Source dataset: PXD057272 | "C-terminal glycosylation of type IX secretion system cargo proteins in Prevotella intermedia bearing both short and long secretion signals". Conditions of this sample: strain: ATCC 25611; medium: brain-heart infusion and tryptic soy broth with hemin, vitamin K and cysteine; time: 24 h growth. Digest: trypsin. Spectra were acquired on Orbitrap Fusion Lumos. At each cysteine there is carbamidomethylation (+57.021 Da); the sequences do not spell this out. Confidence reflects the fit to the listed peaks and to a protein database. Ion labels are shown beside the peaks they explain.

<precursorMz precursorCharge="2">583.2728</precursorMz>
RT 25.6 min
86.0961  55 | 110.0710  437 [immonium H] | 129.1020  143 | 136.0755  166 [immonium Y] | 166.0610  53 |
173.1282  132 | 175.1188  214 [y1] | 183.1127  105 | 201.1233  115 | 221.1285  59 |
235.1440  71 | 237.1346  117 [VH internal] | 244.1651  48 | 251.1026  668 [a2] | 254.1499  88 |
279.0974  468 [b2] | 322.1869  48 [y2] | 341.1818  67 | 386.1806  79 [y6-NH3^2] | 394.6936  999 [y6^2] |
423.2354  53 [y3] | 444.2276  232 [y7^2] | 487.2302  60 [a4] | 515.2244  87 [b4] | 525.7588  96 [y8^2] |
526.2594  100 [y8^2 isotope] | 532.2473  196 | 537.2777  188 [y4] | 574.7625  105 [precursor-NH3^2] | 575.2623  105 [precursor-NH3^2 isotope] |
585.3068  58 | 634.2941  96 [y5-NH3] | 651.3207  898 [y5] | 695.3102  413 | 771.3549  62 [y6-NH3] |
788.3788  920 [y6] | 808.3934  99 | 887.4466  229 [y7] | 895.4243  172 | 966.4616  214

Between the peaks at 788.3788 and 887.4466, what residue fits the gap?
Delta = 99.0678; match: valine (V) (residue mass 99.0684).

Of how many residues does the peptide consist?
9 residues.

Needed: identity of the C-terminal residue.
Arginine (R)

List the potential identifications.
N(+0.98)YVHNNTFR
Assignment confidence: 99%

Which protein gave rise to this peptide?
CARDB domain-containing protein (PIOMA14_I_1237, A0A0S3UJS1), residues 516 to 524; it is shared, with other genes numbering 10.